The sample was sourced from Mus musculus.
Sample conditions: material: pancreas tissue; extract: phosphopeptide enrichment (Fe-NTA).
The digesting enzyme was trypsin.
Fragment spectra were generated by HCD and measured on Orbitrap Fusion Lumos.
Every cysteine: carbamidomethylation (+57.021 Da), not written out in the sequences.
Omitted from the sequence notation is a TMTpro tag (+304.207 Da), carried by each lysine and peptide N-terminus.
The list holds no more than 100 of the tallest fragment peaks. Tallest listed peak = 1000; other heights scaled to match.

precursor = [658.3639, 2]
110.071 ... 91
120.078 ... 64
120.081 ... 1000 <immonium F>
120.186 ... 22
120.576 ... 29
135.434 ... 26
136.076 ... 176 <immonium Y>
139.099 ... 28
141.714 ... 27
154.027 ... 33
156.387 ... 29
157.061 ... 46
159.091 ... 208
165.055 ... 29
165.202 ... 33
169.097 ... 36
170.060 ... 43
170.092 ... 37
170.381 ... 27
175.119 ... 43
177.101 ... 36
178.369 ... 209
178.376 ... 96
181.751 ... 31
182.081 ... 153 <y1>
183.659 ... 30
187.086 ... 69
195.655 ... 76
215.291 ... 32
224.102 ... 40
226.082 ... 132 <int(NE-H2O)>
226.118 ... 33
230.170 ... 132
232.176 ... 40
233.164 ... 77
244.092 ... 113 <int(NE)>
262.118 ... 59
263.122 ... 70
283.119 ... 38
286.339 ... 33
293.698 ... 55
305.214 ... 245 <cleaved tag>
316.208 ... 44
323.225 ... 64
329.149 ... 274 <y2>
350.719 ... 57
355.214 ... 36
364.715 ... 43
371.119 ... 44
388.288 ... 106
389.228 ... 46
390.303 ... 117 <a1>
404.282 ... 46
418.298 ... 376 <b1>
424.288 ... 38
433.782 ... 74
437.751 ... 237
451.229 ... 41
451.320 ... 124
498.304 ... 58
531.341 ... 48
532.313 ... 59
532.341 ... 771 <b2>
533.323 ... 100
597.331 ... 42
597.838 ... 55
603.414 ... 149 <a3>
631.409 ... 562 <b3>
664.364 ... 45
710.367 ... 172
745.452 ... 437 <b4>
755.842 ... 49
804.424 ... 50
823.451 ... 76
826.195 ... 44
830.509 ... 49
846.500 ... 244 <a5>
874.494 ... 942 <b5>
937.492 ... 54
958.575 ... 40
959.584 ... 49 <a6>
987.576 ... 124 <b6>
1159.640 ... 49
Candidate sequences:
#1 INVNEIFY | near certain
Formula: C56[13C]7H95N11[15N]2O17; Mass error: -0.9 ppm; Bond coverage: 7 of 7; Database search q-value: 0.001; Measured neutral mass: 1314.713 Da; Specificity: one end was not made by the enzyme; Stretches of unproven order: none